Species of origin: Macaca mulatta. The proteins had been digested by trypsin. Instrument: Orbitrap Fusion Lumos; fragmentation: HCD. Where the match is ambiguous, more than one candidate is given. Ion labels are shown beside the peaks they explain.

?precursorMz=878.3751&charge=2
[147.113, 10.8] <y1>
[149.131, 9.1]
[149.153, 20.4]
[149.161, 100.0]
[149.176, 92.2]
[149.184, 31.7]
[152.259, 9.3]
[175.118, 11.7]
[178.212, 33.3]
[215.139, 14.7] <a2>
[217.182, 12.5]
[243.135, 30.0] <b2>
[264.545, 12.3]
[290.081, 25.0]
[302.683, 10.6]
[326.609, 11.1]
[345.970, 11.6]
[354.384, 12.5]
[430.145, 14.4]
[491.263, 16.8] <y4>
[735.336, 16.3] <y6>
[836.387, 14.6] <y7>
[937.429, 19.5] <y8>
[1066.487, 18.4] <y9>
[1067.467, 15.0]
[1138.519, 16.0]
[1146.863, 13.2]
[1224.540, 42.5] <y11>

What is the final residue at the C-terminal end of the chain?
Lysine, i.e. K.

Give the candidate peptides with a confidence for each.
* IEC[Carbamidomethyl]ESAETTEDC[Carbamidomethyl]IAK (confidence 99%)

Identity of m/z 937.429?
The annotation at m/z 937.429 is y8, which stands for the last 8 residues (TTEDCIAK), charge 1+.

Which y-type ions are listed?
y1, y4, y6, y7, y8, y9 and y11.